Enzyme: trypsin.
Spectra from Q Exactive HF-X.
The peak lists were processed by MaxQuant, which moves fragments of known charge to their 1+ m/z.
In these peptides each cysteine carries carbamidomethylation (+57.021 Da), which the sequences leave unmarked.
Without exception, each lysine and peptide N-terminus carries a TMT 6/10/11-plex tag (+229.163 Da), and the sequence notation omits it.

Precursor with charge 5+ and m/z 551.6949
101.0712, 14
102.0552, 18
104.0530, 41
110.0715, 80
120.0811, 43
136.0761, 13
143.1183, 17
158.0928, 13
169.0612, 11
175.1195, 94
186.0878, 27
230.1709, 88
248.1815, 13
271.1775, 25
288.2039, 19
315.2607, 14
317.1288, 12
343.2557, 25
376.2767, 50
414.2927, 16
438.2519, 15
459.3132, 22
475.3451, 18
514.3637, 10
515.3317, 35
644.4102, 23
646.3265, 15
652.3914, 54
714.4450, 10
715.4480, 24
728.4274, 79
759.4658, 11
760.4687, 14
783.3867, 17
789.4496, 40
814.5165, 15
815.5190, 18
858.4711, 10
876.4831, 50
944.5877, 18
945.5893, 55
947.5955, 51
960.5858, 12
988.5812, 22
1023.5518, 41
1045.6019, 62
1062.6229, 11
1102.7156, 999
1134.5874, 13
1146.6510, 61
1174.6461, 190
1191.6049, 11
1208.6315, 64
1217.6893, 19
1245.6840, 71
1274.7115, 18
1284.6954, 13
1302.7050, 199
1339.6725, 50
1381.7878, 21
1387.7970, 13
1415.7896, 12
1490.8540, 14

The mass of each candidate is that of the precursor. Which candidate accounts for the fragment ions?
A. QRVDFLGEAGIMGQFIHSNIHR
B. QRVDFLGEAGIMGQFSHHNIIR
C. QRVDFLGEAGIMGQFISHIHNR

B, QRVDFLGEAGIMGQFSHHNIIR. Matched b and y ions per candidate: 13 for A, 17 for B and 13 for C.

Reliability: almost certain, 99%
Annotation: 101.07 (imm Q) | 102.06 (imm E) | 104.05 (imm M) | 110.07 (imm H) | 120.08 (imm F) | 158.09 (y1-NH3) | 175.12 (y1) | 186.09 (internal-GQ) | 230.17 (cleaved tag) | 271.18 (y2-NH3) | 288.20 (y2) | 317.13 (internal-MGQ) | 438.25 (b5 2+) | 515.33 (y4) | 652.39 (y5) | 728.43 (b4) | 789.45 (y6) | 858.47 (b5-NH3) | 876.48 (y7) | 960.59 (a6) | 988.58 (b6) | 1023.55 (y8) | 1045.60 (b7) | 1134.59 (y9-NH3) | 1146.65 (a8) | 1174.65 (b8) | 1191.60 (y10-NH3) | 1208.63 (y10) | 1217.69 (a9) | 1245.68 (b9) | 1274.71 (a10) | 1284.70 (b10-H2O) | 1302.71 (b10) | 1339.67 (y11) | 1387.80 (a11) | 1415.79 (b11)